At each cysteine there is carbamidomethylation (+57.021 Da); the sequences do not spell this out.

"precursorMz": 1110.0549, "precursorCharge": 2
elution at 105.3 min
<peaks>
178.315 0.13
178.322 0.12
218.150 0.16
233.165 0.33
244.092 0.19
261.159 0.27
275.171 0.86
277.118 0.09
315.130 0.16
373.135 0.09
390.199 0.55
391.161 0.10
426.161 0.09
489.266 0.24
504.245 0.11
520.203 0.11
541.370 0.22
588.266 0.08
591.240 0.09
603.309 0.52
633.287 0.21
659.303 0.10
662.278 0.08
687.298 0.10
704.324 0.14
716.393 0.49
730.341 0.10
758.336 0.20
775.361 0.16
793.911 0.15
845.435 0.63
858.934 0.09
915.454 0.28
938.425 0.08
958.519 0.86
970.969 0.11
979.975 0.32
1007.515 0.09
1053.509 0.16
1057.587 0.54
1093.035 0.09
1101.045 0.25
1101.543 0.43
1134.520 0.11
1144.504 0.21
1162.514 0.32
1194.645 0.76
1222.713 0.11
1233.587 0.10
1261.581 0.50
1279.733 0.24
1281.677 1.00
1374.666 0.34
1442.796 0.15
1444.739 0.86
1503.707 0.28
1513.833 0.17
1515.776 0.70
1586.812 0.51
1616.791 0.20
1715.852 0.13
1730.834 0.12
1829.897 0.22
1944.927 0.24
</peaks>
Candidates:
1. LFENEAAYSHVIELNVDGAK, 0.99
Molecular formula: C99H151N25O33
Calculated monoisotopic mass: 2218.0906 Da
Precursor error: +2.1 ppm
Explained intensity: 89%
Backbone bonds with an ion: 18 of 19
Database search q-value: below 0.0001
Precursor neutral mass: 2218.095 Da
Assignments:
mz,ion
1281.677,y12
275.171,y3
958.519,y9
1444.739,y13
1194.645,y11
1515.776,y14
845.435,y8
390.199,b3
1057.587,y10
603.309,y6
1586.812,y15
1261.581,b11
716.393,y7
1101.543,p-NH3(2+)
1374.666,b12
233.165,a2
979.975,y18(2+)
1162.514,b10
915.454,b16(2+)
1503.707,b13
261.159,b2
1101.045,p-H2O(2+)
489.266,y5
1944.927,b17
1829.897,b16
633.287,b5
1144.504,b10-H2O
1616.791,b14
758.336,b7-NH3
244.092,int. EN
775.361,b7
315.130,int. NEA
1053.509,y19(2+)
218.150,y2
793.911,y15(2+)
704.324,b6
1715.852,y16
1730.834,b15
970.969,y18-H2O(2+)
504.245,b4
520.203,int. FENE
1134.520,a10
391.161,int. FEN
687.298,b6-NH3
1233.587,a11
373.135,int. ENE
277.118,int. FE
938.425,b8

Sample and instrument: Peptides were generated by digestion with trypsin. The experiment used HCD for fragmentation.